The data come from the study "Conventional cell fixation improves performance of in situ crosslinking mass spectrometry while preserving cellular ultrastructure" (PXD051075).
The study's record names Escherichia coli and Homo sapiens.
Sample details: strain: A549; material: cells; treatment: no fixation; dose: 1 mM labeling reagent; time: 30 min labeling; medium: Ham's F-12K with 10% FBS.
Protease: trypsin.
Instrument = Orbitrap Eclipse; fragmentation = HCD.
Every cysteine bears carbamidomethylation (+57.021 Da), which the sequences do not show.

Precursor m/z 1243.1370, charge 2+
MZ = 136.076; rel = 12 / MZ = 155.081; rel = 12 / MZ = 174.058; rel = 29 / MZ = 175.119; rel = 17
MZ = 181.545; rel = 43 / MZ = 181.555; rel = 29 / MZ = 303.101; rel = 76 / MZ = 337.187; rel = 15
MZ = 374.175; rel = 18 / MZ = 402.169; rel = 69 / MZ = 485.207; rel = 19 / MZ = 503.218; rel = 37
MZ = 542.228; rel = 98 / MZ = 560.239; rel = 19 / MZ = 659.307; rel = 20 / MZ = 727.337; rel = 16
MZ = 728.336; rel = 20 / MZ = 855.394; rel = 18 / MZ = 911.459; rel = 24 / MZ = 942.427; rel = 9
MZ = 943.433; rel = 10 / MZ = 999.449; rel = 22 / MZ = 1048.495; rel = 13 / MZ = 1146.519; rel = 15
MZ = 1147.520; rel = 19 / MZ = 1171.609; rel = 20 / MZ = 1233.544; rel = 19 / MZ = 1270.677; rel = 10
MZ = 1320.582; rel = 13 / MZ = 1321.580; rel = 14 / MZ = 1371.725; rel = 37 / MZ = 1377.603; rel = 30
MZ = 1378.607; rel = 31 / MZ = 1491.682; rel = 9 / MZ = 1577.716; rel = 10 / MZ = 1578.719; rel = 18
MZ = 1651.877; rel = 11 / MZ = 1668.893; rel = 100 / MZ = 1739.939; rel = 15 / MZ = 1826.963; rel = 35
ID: (+42.01)-MEVTGVSAPTVTVFISSSLNTFR [very strong, 99%]
Mods: acetylation on the N-terminus; Theoretical neutral mass: 2484.2570 Da; Intensity explained: 62%; Species: Homo sapiens; Neutral mass: 2484.259 Da
Labelled peaks:
MZ = 136.076; rel = 12; ion = unknown / MZ = 155.081; rel = 12; ion = unknown / MZ = 174.058; rel = 29; ion = b1 / MZ = 175.119; rel = 17; ion = y1
MZ = 181.545; rel = 43; ion = unknown / MZ = 181.555; rel = 29; ion = unknown / MZ = 303.101; rel = 76; ion = b2 / MZ = 337.187; rel = 15; ion = unknown
MZ = 374.175; rel = 18; ion = a3 / MZ = 402.169; rel = 69; ion = b3 / MZ = 485.207; rel = 19; ion = b4-H2O / MZ = 503.218; rel = 37; ion = b4
MZ = 542.228; rel = 98; ion = b5-H2O / MZ = 560.239; rel = 19; ion = b5 / MZ = 659.307; rel = 20; ion = b6 / MZ = 727.337; rel = 16; ion = unknown
MZ = 728.336; rel = 20; ion = unknown / MZ = 855.394; rel = 18; ion = unknown / MZ = 911.459; rel = 24; ion = y8 / MZ = 942.427; rel = 9; ion = unknown
MZ = 943.433; rel = 10; ion = unknown / MZ = 999.449; rel = 22; ion = unknown / MZ = 1048.495; rel = 13; ion = unknown / MZ = 1146.519; rel = 15; ion = unknown
MZ = 1147.520; rel = 19; ion = unknown / MZ = 1171.609; rel = 20; ion = y10 / MZ = 1233.544; rel = 19; ion = unknown / MZ = 1270.677; rel = 10; ion = y11
MZ = 1320.582; rel = 13; ion = unknown / MZ = 1321.580; rel = 14; ion = unknown / MZ = 1371.725; rel = 37; ion = y12 / MZ = 1377.603; rel = 30; ion = unknown
MZ = 1378.607; rel = 31; ion = unknown / MZ = 1491.682; rel = 9; ion = unknown / MZ = 1577.716; rel = 10; ion = unknown / MZ = 1578.719; rel = 18; ion = unknown
MZ = 1651.877; rel = 11; ion = y15-NH3 / MZ = 1668.893; rel = 100; ion = y15 / MZ = 1739.939; rel = 15; ion = y16 / MZ = 1826.963; rel = 35; ion = y17